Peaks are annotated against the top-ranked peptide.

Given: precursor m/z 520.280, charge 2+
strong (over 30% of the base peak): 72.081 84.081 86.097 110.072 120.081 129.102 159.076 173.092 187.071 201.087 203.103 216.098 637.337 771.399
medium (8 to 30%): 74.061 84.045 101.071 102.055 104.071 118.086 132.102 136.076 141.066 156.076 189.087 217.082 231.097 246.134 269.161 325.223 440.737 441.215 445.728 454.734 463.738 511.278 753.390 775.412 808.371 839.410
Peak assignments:
132.102,y1
269.161,y2
771.399,b7
454.734,b8(2+)
753.390,b7-H2O
445.728,b8-H2O(2+)
511.278,parent-H2O(2+)
74.061,imm(T)
84.045,imm(E-H2O)
86.097,imm(L/I)
102.055,imm(E)
110.072,imm(H)
Top hit: RELPSTSHL (90%)
PTMs: none
Chemical formula: C44H74N14O15
Monoisotopic mass: 1038.5458 Da
Explained intensity: 34%
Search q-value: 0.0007
Source protein: Protein SFI1 homolog (SFI1, A8K8P3)
Protein positions: 60-68
Organism: Homo sapiens
Order taken from the database: R1-S7

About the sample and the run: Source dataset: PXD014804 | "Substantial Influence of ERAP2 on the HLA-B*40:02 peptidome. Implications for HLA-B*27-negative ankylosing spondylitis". Sample from Homo sapiens. Experimental condition: strain: HMy2.C1R transfected with HLA-B*40:02; material: B lymphoblastoid cells; extract: HLA class I-bound peptides (W6/32 immunoaffinity, acid elution). Enzyme: none (no digestion step). MS/MS on Q Exactive, fragmentation by HCD.